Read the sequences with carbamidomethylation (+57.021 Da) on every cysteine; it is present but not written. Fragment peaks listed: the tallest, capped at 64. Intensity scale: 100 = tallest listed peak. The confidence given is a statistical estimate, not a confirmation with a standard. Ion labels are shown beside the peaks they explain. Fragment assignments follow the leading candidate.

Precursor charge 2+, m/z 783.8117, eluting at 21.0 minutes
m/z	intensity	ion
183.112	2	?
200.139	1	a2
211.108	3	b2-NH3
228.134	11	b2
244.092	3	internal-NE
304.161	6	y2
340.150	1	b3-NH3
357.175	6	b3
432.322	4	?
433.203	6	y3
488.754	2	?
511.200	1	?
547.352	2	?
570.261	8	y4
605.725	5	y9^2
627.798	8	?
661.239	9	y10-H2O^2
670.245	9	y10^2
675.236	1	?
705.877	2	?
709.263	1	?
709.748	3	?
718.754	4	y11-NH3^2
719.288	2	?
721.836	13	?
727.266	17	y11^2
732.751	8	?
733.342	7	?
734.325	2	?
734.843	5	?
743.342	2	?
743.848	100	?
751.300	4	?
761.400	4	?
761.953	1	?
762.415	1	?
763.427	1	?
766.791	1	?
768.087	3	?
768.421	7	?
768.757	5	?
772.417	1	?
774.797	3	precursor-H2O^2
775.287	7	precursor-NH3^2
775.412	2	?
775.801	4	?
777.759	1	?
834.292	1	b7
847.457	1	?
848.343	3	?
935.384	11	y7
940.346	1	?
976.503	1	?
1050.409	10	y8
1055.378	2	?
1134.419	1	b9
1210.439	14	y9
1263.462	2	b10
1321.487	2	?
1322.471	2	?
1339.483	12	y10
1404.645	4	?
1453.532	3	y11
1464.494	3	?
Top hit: INECDSDYHEER [very high, 99%]
Modifications: only the fixed ones; Calculated monoisotopic mass: 1565.6053 Da; Precursor error: +2.3 ppm; Matched intensity: 41%; Neutral mass: 1565.609 Da

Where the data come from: The sample comes from Homo sapiens. Sample details: strain: BT-474; material: cultured breast cancer cells; extract: full proteome, hydrophilic strong anion exchange fractionation; fraction: 24. Fragmentation: HCD.